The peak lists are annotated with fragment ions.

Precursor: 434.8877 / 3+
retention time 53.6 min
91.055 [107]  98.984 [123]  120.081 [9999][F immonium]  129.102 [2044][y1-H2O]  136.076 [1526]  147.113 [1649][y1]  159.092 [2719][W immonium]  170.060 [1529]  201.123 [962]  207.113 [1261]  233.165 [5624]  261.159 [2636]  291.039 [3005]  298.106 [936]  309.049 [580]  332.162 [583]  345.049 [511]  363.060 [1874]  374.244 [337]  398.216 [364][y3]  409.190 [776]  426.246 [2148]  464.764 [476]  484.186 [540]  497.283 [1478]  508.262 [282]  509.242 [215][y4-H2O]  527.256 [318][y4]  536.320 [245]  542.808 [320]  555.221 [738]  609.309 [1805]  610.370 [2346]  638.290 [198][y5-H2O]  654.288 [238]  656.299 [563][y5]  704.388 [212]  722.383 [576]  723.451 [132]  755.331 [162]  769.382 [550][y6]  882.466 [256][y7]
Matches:
  WSFLLEEHNK (prob. 99%)
Chemical formula: C61H87N15O17
Calculated mass: 1301.6404 Da
From protein: SWI/SNF-related matrix-associated actin-dependent regulator of chromatin subfamily A-like protein 1 (Smarcal1, Q8BJL0)
Position in protein: 331-340
Probably co-isolated: FLLAPPGR/2 at m/z 435.76, with 261.159 is b2; 374.244 is b3; 426.246 is y4; 497.283 is y5; 610.370 is y6; 723.451 is y7

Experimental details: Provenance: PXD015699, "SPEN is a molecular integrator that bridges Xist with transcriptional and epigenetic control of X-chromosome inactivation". Organism(s): Mus musculus. Sample details: material: nuclear extract; extract: GFP-trap immunoprecipitate. The enzyme used for digestion was trypsin. Acquisition: HCD on Q Exactive HF-X.